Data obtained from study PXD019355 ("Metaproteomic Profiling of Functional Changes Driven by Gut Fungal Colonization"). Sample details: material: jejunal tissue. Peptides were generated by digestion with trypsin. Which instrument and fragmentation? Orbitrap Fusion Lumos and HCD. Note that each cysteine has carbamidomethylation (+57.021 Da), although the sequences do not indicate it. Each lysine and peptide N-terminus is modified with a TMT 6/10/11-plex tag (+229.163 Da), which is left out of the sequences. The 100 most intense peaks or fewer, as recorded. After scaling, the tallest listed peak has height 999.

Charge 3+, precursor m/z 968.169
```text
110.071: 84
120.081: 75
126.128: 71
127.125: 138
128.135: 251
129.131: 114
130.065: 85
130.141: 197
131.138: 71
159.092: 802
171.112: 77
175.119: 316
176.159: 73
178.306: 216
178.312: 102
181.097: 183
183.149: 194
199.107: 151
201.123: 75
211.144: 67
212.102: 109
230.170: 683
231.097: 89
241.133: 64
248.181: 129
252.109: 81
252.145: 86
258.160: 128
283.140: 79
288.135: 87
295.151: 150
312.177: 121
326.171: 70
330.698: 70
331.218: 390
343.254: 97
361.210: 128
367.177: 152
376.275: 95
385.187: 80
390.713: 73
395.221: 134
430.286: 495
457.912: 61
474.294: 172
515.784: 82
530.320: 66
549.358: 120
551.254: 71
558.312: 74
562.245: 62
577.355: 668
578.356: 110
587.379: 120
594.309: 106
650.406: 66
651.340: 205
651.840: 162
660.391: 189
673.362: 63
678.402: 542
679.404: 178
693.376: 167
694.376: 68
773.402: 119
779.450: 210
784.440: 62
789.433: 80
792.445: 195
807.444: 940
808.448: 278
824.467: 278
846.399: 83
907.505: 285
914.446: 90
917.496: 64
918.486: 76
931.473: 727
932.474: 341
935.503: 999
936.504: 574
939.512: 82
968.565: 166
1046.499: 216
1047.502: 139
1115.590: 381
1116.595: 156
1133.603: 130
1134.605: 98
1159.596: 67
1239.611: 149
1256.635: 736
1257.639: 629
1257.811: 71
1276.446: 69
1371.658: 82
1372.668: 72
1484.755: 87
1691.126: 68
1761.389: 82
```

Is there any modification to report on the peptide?
No modification to report.

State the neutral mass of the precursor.
Take the m/z, subtract 1.00728, multiply what remains by 3, and you get 2901.485 Da.

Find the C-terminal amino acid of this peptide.
Residue: arginine (R).

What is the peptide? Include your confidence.
#1 TVFTEQPTWVIDPIDGTTNFVHR - 0.99

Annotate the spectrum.
y(1) +R at 175.119; y(2) +H at 312.177; y(4) +FV at 558.312; y(6) +TN at 773.402; y(8) +GT at 931.473; y(9) +D at 1046.499; y(11) +PI at 1256.635; y(12) +D at 1371.658; y(13) +I at 1484.755; b(1) +T at 331.218; b(2) +V at 430.286; b(3) +F at 577.355; b(4) +T at 678.402; b(5) +E at 807.444; b(6) +Q at 935.503; b(8) +PT at 1133.603; y(2)-NH3 at 295.151; y(8)-NH3 at 914.446; y(11)-NH3 at 1239.611; b(4)-H2O at 660.391; b(5)-H2O at 789.433; b(6)-H2O at 917.496; b(8)-H2O at 1115.590; a(3) at 549.358; a(4) at 650.406; a(5) at 779.450; a(6) at 907.505; int(PT-CO) at 171.112; int(PT-H2O) at 181.097; int(PI-CO) at 183.149; int(PT) at 199.107; int(PI) at 211.144; int(TE) at 231.097; int(TW) at 288.135; int(IDP) at 326.171; int(PTW-H2O) at 367.177; int(PTW) at 385.187; immonium H at 110.071; immonium F at 120.081; immonium W at 159.092; tag ion at 230.170; reporter at 126.128; reporter at 127.125; reporter at 128.135; reporter at 129.131; reporter at 130.141; reporter at 131.138; b(3) M+1 at 578.356; b(4) M+1 at 679.404; b(5) M+1 at 808.448; y(8) M+1 at 932.474; b(6) M+1 at 936.504; y(9) M+1 at 1047.502; b(8)-H2O M+1 at 1116.595; b(8) M+1 at 1134.605; y(11) M+1 at 1257.639; y(12) M+1 at 1372.668

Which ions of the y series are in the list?
y1, y2, y4, y6, y8, y9, y11, y12 and y13.

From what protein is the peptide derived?
Inositol-1-monophosphatase (Impa1, Q924B0), residues 79 to 101.